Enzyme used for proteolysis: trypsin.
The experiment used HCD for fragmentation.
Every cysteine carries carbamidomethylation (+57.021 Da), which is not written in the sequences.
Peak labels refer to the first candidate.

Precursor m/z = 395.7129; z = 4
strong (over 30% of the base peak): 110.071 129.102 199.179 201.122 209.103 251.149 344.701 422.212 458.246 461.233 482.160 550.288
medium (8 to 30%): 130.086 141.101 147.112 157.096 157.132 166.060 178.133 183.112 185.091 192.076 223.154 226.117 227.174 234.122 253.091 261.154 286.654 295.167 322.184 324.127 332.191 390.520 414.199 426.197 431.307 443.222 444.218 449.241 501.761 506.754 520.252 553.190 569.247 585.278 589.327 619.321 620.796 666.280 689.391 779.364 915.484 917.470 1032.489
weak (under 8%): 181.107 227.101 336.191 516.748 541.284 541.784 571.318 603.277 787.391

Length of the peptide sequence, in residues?
It has 14 residues.

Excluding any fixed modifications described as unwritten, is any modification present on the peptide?
The answer is no.

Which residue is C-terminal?
K, that is, lysine.

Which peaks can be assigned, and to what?
110.071 (imm(H)) | 129.102 (y1-H2O) | 130.086 (y1-NH3) | 147.112 (y1) | 181.107 (internal AH-CO) | 199.179 (a2) | 209.103 (internal AH) | 227.174 (b2) | 253.091 (internal HD) | 261.154 (y2) | 286.654 (y5-NH3²⁺) | 295.167 (y5²⁺) | 322.184 (internal IAH) | 324.127 (internal AHD) | 332.191 (y3) | 336.191 (y6-NH3²⁺) | 344.701 (y6²⁺) | 390.520 (y10³⁺) | 414.199 (y11³⁺) | 443.222 (y4-H2O) | 461.233 (y4) | 482.160 (internal HDND) | 516.748 (y9²⁺) | 571.318 (y5-H2O) | 585.278 (y10²⁺) | 589.327 (y5) | 620.796 (y11²⁺) | 917.470 (y8) | 1032.489 (y9)

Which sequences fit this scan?
LLIAHDNDVKEANK (99%)

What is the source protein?
Cyclin-J (CCNJ, Q5T5M9), residues 234 to 247.

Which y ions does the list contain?
y1, y2, y3, y4, y5, y6, y8, y9, y10 and y11.

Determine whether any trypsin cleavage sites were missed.
Yes, 1; the enzyme did not cut after K10.